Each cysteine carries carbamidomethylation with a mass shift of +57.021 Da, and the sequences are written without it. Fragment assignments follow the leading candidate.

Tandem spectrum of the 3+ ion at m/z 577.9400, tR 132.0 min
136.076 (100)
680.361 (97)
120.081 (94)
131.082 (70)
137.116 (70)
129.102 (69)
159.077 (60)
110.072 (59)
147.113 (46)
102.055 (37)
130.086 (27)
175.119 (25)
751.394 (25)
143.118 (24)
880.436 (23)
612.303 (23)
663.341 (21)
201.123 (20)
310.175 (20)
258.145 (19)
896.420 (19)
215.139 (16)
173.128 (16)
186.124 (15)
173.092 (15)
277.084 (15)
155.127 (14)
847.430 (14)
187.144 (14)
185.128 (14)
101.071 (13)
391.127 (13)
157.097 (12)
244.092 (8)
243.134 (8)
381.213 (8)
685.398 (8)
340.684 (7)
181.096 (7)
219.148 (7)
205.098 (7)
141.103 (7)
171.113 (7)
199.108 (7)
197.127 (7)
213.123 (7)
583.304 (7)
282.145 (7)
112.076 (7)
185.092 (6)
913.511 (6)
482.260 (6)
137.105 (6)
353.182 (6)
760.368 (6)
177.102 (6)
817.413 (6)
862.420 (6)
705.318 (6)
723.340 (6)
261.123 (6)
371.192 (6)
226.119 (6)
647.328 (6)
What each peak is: 147.113 -> y1 +K, 310.175 -> y2 +Y, 381.213 -> y3 +A, 482.260 -> y4 +T, 583.304 -> y5 +T, 680.361 -> y6 +P, 340.684 -> y6++, 751.394 -> y7 +A, 880.436 -> y8 +E, 159.077 -> b2 +SA, 258.145 -> b3 +V, 705.318 -> b7, 129.102 -> y1-H2O, 130.086 -> y1-NH3, 663.341 -> y6-NH3, 862.420 -> y8-H2O, 131.082 -> a2, 143.118 -> int(AV-CO), 157.097 -> int(VG), 171.113 -> int(AV), 173.092 -> int(TA), 177.102 -> int(GF-CO), 181.096 -> int(PT-H2O), 199.108 -> int(PT), 205.098 -> int(GF), 244.092 -> int(NE), 277.084 -> int(EM[Oxidation]), 371.192 -> int(APTT), 391.127 -> int(NEM[Oxidation]), 102.055 -> immonium E, 120.081 -> immonium F, 136.076 -> immonium Y
Peptide call: SAVGFNEM[Oxidation]EAPTTAYK [90%]
Modified residues: oxidation on M8; Chemical formula: C75H114N18O27S; Calculated monoisotopic mass: 1730.7822 Da; Precursor mass error: +9.2 ppm; Matched intensity: 66%; Backbone bonds with an ion: 11 of 15; From protein: Hematopoietic lineage cell-specific protein (HCLS1, P14317); Measured neutral mass: 1730.798 Da

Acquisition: The sample originates from Homo sapiens. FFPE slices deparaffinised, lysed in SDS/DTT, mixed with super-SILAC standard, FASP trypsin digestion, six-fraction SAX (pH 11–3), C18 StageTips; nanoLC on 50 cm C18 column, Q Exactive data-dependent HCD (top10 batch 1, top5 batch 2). Sample details: material: formalin-fixed paraffin-embedded tumor tissue; clinical group: diffuse large B-cell lymphoma; mixed: patient tumor and super-SILAC cell line standard; extract: tryptic peptides, strong anion exchange fractionation. The sample was digested using trypsin. Precursors were fragmented using HCD.